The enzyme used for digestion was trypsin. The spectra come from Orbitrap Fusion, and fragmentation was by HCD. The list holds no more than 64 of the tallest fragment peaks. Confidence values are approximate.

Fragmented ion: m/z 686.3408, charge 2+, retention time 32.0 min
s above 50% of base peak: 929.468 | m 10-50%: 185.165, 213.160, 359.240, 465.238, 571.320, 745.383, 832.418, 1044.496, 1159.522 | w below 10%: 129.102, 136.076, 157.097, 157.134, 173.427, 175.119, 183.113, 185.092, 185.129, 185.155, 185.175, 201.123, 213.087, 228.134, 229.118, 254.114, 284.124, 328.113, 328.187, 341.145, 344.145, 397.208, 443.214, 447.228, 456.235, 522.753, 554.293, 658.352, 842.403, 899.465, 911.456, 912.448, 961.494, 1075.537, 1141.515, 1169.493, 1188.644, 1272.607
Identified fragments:
175.119	y1
359.240	y3
571.320	y5
658.352	y6
745.383	y7
832.418	y8
929.468	y9
465.238	y9++
1044.496	y10
522.753	y10++
1159.522	y11
1272.607	y12
213.160	b2
328.187	b3
443.214	b4
554.293	y5-NH3
911.456	y9-H2O
912.448	y9-NH3
456.235	y9-H2O++
1141.515	y11-H2O
185.165	a2
157.097	int PS-CO
157.134	int AL-CO
185.092	int PS
185.129	int AL
201.123	int LD-CO
213.087	int DP
229.118	int LD
284.124	int PDA
328.113	int DDP
344.145	int LDD
397.208	int PDAL
Proposed peptide: VLDDPSSSPDALR
Confidence: near certain
Mass error: -0.5 ppm | Explained intensity: 93% | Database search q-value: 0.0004 | From protein: PCI domain-containing protein (BVRB_5g105640, A0A0J8CI37) | Location: 31-43 | Organism: Beta vulgaris | Neutral mass: 1370.667 Da | Order taken from the database: P9-D10, A11-L12